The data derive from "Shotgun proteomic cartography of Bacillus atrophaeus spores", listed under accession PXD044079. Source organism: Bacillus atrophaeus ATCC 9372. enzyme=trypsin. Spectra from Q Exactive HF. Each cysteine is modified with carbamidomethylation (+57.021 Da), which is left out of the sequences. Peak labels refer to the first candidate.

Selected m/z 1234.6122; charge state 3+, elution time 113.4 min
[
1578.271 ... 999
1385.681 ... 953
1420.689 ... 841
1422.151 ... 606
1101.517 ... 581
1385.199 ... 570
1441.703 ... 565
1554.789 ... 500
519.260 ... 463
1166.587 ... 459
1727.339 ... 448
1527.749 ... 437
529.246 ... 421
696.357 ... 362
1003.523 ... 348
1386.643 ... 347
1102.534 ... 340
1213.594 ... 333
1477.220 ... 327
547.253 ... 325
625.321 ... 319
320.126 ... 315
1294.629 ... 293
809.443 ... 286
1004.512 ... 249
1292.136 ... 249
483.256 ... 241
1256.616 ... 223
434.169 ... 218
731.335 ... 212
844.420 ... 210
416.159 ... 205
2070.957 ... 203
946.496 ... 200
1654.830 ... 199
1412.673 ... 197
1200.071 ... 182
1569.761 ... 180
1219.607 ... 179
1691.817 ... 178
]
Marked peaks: b3+ at 320.126; b5-H2O+ at 416.159; b5+ at 434.169; b6-CH4SO+ at 483.256; a6+ at 519.260; b6-H2O+ at 529.246; b6+ at 547.253; y5+ at 625.321; y6+ at 696.357; b8-H2O+ at 731.335; y7+ at 809.443; b9-H2O+ at 844.420; y8+ at 946.496; y9+ at 1003.523; b12-H2O+ at 1101.517; y10+ at 1166.587; y20++ at 1200.071; y21++ at 1256.616; y22++ at 1292.136; y11+ at 1294.629; y24++ at 1385.199; y25++ at 1420.689; y12+ at 1441.703; y26++ at 1477.220; y27++ at 1527.749; y13+ at 1554.789; y28-NH3++ at 1569.761; y28++ at 1578.271; y30-NH3++ at 1654.830; y31++ at 1691.817; y32++ at 1727.339; y17+ at 2070.957
Peptide matches: {"TM(ox)AGGITTIAGEAIAEKCEQVLFQYGHLAYESVK": "secure, 99%"}
Calculated monoisotopic mass: 3700.8117 Da; Precursor error: +0.8 ppm; Intensity explained: 78%; Bond coverage: 21 of 33; Protein match: Glycerol dehydrogenase (gldA, A0ABM5LTC0); Residues: 224-257; Taxon: Bacillus atrophaeus; Precursor neutral mass: 3700.815 Da